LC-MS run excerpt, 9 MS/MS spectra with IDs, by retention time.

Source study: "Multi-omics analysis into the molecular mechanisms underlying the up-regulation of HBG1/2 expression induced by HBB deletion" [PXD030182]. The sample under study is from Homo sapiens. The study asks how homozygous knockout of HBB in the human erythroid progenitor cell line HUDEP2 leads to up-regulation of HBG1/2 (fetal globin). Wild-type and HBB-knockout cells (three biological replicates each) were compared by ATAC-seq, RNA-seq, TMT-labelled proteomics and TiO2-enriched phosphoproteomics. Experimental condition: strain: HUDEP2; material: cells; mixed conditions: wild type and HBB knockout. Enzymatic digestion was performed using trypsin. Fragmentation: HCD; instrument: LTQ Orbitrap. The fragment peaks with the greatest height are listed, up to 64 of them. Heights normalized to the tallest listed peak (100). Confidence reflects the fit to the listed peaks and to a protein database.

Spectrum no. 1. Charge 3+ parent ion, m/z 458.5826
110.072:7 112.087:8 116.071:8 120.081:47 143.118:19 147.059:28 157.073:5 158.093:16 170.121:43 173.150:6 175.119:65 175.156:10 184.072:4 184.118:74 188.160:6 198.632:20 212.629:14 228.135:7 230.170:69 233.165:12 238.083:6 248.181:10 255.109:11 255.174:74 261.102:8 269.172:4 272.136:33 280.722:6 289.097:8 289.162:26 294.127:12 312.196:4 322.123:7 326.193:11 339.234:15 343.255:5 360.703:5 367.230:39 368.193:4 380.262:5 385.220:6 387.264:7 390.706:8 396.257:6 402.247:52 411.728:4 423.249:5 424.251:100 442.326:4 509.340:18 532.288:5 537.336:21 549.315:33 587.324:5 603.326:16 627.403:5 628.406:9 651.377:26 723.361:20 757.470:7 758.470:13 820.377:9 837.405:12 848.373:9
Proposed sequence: [+229.1629]-HGINC[+71.0371]FINR
Conf.: 90%
Protein match: T-complex protein 1 subunit beta (CCT2, P78371)
Measured neutral mass: 1372.726 Da
Peak assignments:
H immonium 110.072
R-NH3 immonium 112.087
F immonium 120.081
y1-NH3 158.093
y1 175.119
b1^2 184.118
b2^2 212.629
int. IN 228.135
cleaved tag 230.170
int. NC[+71.0371]-CO 261.102
b3^2 269.172
y2-NH3 272.136
int. NC[+71.0371] 289.097
y2 289.162
int. C[+71.0371]F-CO 294.127
int. C[+71.0371]F 322.123
b4^2 326.193
a1 339.234
b1 367.230
y3-NH3 385.220
a2 396.257
y3 402.247
b2 424.251
a3 509.340
y4-NH3 532.288
b3 537.336
y4 549.315
b4 651.377
y5 723.361
y6-NH3 820.377
y6 837.405

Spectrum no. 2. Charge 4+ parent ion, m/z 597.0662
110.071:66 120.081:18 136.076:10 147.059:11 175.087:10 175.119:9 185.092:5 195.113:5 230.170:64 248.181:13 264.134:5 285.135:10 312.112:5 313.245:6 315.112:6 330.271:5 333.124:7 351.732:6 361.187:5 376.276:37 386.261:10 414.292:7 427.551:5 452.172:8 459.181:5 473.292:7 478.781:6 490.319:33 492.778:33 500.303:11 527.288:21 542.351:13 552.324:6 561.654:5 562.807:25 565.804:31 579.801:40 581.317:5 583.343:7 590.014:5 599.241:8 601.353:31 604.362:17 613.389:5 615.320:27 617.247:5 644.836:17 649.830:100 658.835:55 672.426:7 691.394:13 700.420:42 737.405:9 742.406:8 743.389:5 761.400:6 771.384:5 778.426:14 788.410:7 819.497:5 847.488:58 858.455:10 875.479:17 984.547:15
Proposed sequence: [+229.1629]-GVNTVFHC[+71.0371]ASPPPSSNNK[+229.1629]
Conf.: 90%
Protein match: Sterol-4-alpha-carboxylate 3-dehydrogenase, decarboxylating (NSDHL, Q15738)
Measured neutral mass: 2384.236 Da
Peak assignments:
H immonium 110.071
F immonium 120.081
int. SP 185.092
int. PP 195.113
cleaved tag 230.170
int. FH 285.135
int. HC[+71.0371] 312.112
int. C[+71.0371]AS-H2O 315.112
int. C[+71.0371]AS 333.124
y1 376.276
b2 386.261
int. FHC[+71.0371] 459.181
y2-NH3 473.292
y2 490.319
b7^2 492.778
b3 500.303
b8^2 579.801
b4-H2O 583.343
b4 601.353
y3 604.362
b9^2 615.320
b10-H2O^2 649.830
b10^2 658.835
a5 672.426
y4 691.394
b5 700.420
y5-NH3 761.400
y5 778.426
a6 819.497
b6 847.488
y6-NH3 858.455
y6 875.479
b7 984.547

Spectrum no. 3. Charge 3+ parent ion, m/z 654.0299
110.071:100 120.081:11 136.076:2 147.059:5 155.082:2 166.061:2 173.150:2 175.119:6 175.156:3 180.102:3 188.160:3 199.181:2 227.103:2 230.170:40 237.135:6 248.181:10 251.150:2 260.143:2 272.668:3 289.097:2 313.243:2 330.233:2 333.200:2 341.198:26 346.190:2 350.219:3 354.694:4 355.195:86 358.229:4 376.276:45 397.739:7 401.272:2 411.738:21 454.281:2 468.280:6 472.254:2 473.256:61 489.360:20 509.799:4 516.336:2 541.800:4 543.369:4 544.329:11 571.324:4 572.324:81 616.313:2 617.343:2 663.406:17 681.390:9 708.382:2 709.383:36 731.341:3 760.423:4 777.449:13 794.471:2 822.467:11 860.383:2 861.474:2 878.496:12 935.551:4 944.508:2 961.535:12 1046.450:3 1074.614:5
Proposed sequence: [+229.1629]-QDVHLLM[+15.9949]TNC[+71.0371]IK[+229.1629]
Conf.: 90%
Protein match: AP-1 complex subunit gamma-1 (AP1G1, O43747)
Measured neutral mass: 1959.068 Da
Peak assignments:
H immonium 110.071
cleaved tag 230.170
int. VH 237.135
int. HL 251.150
int. NC[+71.0371] 289.097
a1 330.233
b4-H2O^2 346.190
int. VHL 350.219
b4^2 355.195
b1 358.229
y1 376.276
b5^2 411.738
b6^2 468.280
b2 473.256
y2 489.360
b7^2 541.800
a3 544.329
b3 572.324
y8-H2O^2 617.343
y3 663.406
a4 681.390
b4 709.383
y4-NH3 760.423
y4 777.449
a5 794.471
b5 822.467
y5-NH3 861.474
y5 878.496
b6 935.551
y6-CH4SO 961.535
y7-CH4SO 1074.614

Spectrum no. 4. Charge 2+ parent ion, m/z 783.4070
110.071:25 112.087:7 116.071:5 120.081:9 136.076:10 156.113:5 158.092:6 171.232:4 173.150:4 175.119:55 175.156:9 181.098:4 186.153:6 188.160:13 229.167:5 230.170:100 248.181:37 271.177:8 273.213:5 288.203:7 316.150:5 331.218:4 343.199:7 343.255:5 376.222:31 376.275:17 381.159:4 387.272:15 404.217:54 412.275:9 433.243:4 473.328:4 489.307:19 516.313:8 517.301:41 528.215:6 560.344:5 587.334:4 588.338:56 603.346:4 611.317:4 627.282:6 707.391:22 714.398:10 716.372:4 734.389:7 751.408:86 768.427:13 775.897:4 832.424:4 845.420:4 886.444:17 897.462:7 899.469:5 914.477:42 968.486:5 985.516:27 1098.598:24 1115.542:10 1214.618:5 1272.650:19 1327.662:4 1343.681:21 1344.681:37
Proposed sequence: [+229.1629]-C[+71.0371]LAPM[+15.9949]MSEVIR
Conf.: 90%
Protein match: Trifunctional enzyme subunit alpha, mitochondrial (HADHA, P40939)
Measured neutral mass: 1564.799 Da
Peak assignments:
R-NH3 immonium 112.087
y1-NH3 158.092
y1 175.119
cleaved tag 230.170
y2-NH3 271.177
y2 288.203
int. SEV 316.150
a1 376.222
y3 387.272
b1 404.217
a2 489.307
y4 516.313
b2 517.301
a3 560.344
b3 588.338
y5 603.346
y6-H2O 716.372
y6 734.389
precursor-CH4SO^2 751.408
b5-CH4SO 768.427
b5 832.424
b6-CH4SO 899.469
y8-CH4SO 914.477
y9-CH4SO 985.516
y10-CH4SO 1098.598
b8-CH4SO 1115.542
b9-CH4SO 1214.618

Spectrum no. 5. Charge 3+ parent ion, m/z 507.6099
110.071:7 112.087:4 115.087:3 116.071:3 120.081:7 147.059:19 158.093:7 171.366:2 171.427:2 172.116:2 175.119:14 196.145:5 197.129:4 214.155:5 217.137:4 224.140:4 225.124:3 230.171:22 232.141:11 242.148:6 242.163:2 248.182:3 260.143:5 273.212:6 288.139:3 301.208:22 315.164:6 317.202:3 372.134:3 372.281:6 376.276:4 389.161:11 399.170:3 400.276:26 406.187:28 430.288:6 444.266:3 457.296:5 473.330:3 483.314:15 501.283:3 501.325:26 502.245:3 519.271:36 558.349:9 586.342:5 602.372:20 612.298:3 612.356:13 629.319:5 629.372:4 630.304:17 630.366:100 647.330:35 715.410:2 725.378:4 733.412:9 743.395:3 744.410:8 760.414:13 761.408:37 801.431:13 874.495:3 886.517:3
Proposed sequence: [+229.1629]-AVTEMLQLC[+71.0371]GR
Conf.: 90%
Protein match: Kinetochore-associated protein NSL1 homolog (NSL1, Q96IY1)
Measured neutral mass: 1519.808 Da
Peak assignments:
R-NH3 immonium 112.087
y1-NH3 158.093
y1 175.119
int. LQ-CO 214.155
cleaved tag 230.171
y2 232.141
int. LQ 242.148
y4^2 260.143
a1 273.212
int. LC[+71.0371] 288.139
b1 301.208
a2 372.281
y3-NH3 389.161
b2 400.276
y3 406.187
a3 473.330
b3-H2O 483.314
b3 501.325
y4-NH3 502.245
y4 519.271
a4 602.372
b4-H2O 612.356
y5-NH3 630.304
b4 630.366
y5 647.330
a5 733.412
b5-H2O 743.395
y6 760.414
b5 761.408
b6 874.495

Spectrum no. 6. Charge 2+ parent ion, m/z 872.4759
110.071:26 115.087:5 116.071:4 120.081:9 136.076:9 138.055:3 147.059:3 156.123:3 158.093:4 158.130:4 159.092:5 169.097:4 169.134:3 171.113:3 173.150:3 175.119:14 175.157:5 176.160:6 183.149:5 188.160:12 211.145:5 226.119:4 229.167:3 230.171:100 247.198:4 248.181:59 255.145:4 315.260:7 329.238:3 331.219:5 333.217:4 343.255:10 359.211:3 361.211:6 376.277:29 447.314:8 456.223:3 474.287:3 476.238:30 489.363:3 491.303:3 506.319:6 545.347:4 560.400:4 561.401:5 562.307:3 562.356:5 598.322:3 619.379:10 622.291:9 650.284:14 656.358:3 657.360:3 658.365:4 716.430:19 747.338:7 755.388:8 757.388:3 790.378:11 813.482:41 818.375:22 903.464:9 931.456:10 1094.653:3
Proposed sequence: [+229.1629]-MDC[+71.0371]PALPPGWK[+229.1629]
Conf.: 90%
Protein match: Methyl-CpG-binding domain protein 2 (MBD2, Q9UBB5)
Measured neutral mass: 1742.937 Da
Peak assignments:
W immonium 159.092
cleaved tag 230.171
a1 333.217
b1 361.211
y1 376.277
b2 476.238
y2 562.356
y3 619.379
a3 622.291
b3 650.284
y4 716.430
b4 747.338
a5 790.378
y5 813.482
b5 818.375
a6 903.464
b6 931.456
y8 1094.653

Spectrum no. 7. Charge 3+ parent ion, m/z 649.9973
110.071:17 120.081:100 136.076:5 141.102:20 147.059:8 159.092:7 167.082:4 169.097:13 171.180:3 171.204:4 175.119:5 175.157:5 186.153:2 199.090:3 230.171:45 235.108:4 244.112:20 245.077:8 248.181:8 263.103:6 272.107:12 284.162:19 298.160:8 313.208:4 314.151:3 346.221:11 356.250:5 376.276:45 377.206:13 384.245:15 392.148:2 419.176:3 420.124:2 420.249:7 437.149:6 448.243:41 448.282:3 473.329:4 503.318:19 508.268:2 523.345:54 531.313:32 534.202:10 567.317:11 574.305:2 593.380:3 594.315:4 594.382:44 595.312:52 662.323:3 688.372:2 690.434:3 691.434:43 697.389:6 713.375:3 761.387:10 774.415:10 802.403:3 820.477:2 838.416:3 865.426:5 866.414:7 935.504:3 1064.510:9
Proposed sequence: [+229.1629]-M[+15.9949]AFPC[+71.0371]FDEPAFK[+229.1629]
Conf.: 90%
Protein match: Endoplasmic reticulum aminopeptidase 1 (ERAP1, Q9NZ08)
Measured neutral mass: 1946.970 Da
Peak assignments:
F immonium 120.081
int. PA-CO 141.102
int. PA 169.097
cleaved tag 230.171
int. FD-CO 235.108
int. PC[+71.0371]-CO 244.112
int. DE 245.077
int. FD 263.103
int. PC[+71.0371] 272.107
y4^2 346.221
y1 376.276
b1 377.206
b2-CH4SO 384.245
int. FDE 392.148
int. FPC[+71.0371] 419.176
a2 420.249
int. C[+71.0371]FD 437.149
b2 448.243
y2 523.345
b3-CH4SO 531.313
int. PC[+71.0371]FD 534.202
a3 567.317
y3 594.382
b3 595.312
y4 691.434
y5 820.477
a5 838.416
b5 866.414
y6 935.504
b7-CH4SO 1064.510

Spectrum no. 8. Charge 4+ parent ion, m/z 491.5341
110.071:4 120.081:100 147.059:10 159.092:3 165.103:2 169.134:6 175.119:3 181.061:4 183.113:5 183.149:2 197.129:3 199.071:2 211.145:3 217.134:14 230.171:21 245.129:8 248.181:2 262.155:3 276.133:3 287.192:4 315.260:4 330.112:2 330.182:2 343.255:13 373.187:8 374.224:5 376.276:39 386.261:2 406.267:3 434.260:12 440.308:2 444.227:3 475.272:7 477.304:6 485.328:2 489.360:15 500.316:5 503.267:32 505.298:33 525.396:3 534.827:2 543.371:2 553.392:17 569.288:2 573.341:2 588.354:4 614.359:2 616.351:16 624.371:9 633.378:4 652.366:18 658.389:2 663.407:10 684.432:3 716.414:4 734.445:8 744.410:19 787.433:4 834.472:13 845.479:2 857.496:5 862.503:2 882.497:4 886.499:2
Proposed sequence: [+229.1629]-GSELQLPFQAC[+71.0371]LK[+229.1629]
Conf.: 90%
Protein match: Pre-mRNA-processing-splicing factor 8 (PRPF8, Q6P2Q9)
Measured neutral mass: 1962.107 Da
Peak assignments:
F immonium 120.081
int. LP-CO 183.149
int. LP 211.145
int. PF-CO 217.134
cleaved tag 230.171
int. PF 245.129
int. FQ 276.133
b1 287.192
int. PFQ 373.187
b2 374.224
y1 376.276
int. PFQA 444.227
a3 475.272
y2 489.360
b3 503.267
a4 588.354
b4 616.351
y3 663.407
a5 716.414
y4 734.445
b5 744.410
y5-NH3 845.479
b6 857.496
y5 862.503

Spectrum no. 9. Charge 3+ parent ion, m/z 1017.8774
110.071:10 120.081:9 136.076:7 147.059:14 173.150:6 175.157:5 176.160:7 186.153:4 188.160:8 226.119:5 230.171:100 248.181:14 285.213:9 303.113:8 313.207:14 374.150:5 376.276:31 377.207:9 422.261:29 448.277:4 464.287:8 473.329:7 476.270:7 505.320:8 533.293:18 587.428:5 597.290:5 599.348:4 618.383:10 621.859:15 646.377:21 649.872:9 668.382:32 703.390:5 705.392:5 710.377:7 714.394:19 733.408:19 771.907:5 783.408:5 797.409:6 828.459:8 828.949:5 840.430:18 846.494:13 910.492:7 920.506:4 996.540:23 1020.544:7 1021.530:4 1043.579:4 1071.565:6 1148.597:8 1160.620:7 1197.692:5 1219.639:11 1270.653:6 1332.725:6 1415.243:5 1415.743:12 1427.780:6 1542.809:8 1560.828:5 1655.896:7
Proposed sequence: [+229.1629]-M[+15.9949]YGISLC[+71.0371]QAILDETK[+229.1629]GDYEK[+229.1629]
Conf.: 90%
Protein match: Annexin A1 (ANXA1, P04083)
Measured neutral mass: 3050.610 Da
Peak assignments:
Y immonium 136.076
cleaved tag 230.171
int. C[+71.0371]QA 374.150
y1 376.276
b1 377.207
b2-CH4SO 476.270
y2 505.320
b3-CH4SO 533.293
b3 597.290
y6^2 599.348
b4-CH4SO 646.377
y7^2 649.872
y3 668.382
y8-H2O^2 705.392
b4 710.377
y8^2 714.394
b5-CH4SO 733.408
y9^2 771.907
y4 783.408
b5 797.409
y5 840.430
b6-CH4SO 846.494
b6 910.492
y12^2 920.506
precursor-CH4SO^3 996.540
b7-CH4SO 1020.544
y14^2 1071.565
b8-CH4SO 1148.597
y6 1197.692
y17-NH3^2 1219.639
b10-CH4SO 1332.725
y8 1427.780
y9 1542.809
b12-CH4SO 1560.828
y10 1655.896